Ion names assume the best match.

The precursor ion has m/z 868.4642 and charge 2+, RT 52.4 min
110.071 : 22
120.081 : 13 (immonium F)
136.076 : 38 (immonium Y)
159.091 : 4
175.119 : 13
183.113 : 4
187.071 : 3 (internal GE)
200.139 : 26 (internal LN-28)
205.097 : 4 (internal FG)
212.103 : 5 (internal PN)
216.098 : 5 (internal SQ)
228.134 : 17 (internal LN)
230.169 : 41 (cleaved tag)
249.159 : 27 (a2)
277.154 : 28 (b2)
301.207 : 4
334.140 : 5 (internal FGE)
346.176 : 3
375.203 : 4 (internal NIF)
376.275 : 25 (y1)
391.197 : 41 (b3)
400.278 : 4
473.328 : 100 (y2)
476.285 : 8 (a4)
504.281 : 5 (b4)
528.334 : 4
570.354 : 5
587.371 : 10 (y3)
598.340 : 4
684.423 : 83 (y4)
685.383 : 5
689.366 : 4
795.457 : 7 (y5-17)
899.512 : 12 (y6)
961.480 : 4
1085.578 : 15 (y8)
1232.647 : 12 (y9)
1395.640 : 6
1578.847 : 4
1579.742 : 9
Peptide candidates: {"YLNIFGESQPNPK(tmt)": "99%"}
PTMs: a TMT 6/10/11-plex tag on K13
Monoisotopic mass: 1734.9144 Da
Backbone bonds with an ion: 9 of 12
Protein match: Electrogenic aspartate/glutamate antiporter SLC25A13, mitochondrial (Slc25a13, Q9QXX4)
Protein positions: 44-56

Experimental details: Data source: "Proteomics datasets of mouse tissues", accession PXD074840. The sample originates from Mus musculus. Tissue lysis in RIPA, acetone precipitation, trypsin digestion, TMT11plex labelling, ZIC-HILIC glycopeptide enrichment; Vanquish Neo nanoLC, Orbitrap Exploris 240, DDA stepped HCD. Experimental condition: strain: C57BL/6N; sex: male and female mixed in TMT set. Proteins were subjected to digestion with trypsin. Fragment spectra were generated by HCD and measured on Orbitrap Exploris 240.